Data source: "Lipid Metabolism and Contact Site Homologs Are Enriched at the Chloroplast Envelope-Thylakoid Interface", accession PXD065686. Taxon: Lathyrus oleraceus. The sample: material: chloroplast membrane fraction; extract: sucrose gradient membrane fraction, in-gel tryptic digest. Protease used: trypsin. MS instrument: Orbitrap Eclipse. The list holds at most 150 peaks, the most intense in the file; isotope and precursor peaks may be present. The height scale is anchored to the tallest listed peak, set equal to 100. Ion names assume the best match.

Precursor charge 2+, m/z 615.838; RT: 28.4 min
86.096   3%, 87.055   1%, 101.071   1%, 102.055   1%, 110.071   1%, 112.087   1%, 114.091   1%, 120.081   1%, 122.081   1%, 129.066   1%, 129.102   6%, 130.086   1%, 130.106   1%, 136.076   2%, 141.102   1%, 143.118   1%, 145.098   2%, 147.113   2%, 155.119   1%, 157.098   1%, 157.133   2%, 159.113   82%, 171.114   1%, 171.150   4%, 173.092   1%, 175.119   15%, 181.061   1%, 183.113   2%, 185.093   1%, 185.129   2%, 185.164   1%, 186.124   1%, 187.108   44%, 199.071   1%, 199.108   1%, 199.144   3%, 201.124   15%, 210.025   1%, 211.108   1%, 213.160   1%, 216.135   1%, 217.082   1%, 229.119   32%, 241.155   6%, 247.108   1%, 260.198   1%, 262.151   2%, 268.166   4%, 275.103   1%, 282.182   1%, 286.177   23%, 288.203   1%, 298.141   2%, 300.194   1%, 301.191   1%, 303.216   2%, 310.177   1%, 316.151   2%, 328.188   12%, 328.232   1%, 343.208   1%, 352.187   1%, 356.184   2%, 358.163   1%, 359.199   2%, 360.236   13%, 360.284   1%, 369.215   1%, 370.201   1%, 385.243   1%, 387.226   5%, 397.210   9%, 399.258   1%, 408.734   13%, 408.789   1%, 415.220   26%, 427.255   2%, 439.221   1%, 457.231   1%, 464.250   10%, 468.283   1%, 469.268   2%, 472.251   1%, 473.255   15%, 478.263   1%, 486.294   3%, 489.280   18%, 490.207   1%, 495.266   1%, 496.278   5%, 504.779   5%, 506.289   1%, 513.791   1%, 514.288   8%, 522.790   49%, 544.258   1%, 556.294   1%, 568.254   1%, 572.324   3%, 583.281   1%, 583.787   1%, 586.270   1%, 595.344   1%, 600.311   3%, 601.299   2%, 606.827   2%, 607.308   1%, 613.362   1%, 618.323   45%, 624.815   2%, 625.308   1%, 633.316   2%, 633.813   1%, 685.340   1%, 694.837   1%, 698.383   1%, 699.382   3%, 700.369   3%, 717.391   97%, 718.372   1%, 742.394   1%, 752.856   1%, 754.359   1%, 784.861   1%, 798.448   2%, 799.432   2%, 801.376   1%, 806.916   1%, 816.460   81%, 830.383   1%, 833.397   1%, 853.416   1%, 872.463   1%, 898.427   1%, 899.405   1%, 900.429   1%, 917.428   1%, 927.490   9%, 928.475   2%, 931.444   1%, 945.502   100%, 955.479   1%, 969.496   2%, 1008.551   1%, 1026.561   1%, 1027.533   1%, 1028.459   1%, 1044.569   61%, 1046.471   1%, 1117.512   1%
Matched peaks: 102.055 imm(E), 112.087 imm(R-NH3), 159.113 a2, 171.150 internal VV-CO, 175.119 y1, 186.124 internal GK, 187.108 b2, 199.144 internal VV, 201.124 internal VE-CO, 211.108 internal VE-H2O, 229.119 internal VE, 268.166 b3-H2O, 286.177 b3, 303.216 y2, 310.177 internal VVE-H2O, 328.188 internal VVE, 343.208 y3-NH3, 358.163 internal VEE, 359.199 y6^2, 360.236 y3, 387.226 a4, 397.210 b4-H2O, 408.734 y7^2, 415.220 b4, 427.255 internal VVEV, 457.231 internal EVVE, 464.250 y8-H2O^2, 472.251 y4-NH3, 473.255 y8^2, 486.294 a5, 489.280 y4, 496.278 b5-H2O, 514.288 b5, 522.790 y9^2, 572.324 y10^2, 595.344 b6-H2O, 600.311 y5-H2O, 601.299 y5-NH3, 613.362 b6, 618.323 y5, 699.382 y6-H2O, 700.369 y6-NH3, 717.391 y6, 742.394 b7, 798.448 y7-H2O, 799.432 y7-NH3, 816.460 y7, 927.490 y8-H2O, 945.502 y8, 1026.561 y9-H2O, 1044.569 y9
Putative peptide: SVVEVVEEGKR - confident, 99%
Elemental formula: C52H91N15O19
Share of listed intensity explained: 88%
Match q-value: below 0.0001
From protein: Cardiolipin synthase N-terminal domain-containing protein (KIW84_053073, A0A9D4WS54)
Position in protein: 93-103
Protein's organism: Pisum sativum
Neutral mass: 1229.661 Da